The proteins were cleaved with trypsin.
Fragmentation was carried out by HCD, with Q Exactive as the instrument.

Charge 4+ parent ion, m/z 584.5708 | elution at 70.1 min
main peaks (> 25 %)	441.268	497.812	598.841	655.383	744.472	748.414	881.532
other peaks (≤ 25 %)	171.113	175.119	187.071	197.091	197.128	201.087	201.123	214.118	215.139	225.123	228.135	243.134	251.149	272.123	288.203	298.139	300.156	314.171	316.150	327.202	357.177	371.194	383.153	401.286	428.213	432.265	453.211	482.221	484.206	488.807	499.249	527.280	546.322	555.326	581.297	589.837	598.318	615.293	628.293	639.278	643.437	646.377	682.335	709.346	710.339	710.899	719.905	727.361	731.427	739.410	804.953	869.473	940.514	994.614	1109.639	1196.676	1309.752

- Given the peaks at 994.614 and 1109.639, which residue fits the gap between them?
  The gap equals 115.025 and corresponds to aspartate (D), which has a residue mass of 115.027.

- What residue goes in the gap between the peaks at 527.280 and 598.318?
  The gap amounts to 71.038; the matching residue is alanine (A) at residue mass 71.037.

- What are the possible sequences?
  VNLEAAELGEISDIHTK[+114.0429]LLR - high, 99%

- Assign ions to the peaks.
  y1 (175.119); y2 (288.203); y3 (401.286); y5 (744.472); y6 (881.532); y6++ (441.268); y7 (994.614); y7++ (497.812); y8 (1109.639); y8++ (555.326); y9 (1196.676); y9++ (598.841); y10 (1309.752); y10++ (655.383); y11++ (719.905); y12++ (748.414); y13++ (804.953); y14++ (869.473); y16++ (940.514); b2 (214.118); b3 (327.202); b5 (527.280); b6 (598.318); b7 (727.361); y6-H2O++ (432.265); y7-H2O++ (488.807); y8-H2O++ (546.322); y9-H2O++ (589.837); y10-H2O++ (646.377); y11-H2O++ (710.899); y12-H2O++ (739.410); b2-NH3 (197.091); b6-NH3 (581.297); b7-H2O (709.346); b7-NH3 (710.339); internal-LG (171.113); internal-GE (187.071); internal-EA (201.087); internal-IS (201.123); internal-LE-CO (215.139); internal-LE-H2O (225.123); internal-NL (228.135); internal-LE (243.134); internal-IH (251.149); internal-EAA (272.123); internal-ISD-H2O (298.139); internal-ELG (300.156); internal-LEA (314.171); internal-ISD (316.150); internal-NLE (357.177); internal-AELG (371.194); internal-NLEA (428.213); internal-SDIH (453.211)

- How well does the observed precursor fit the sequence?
  With a calculated m/z of 584.5709, the error comes to -0.1 ppm.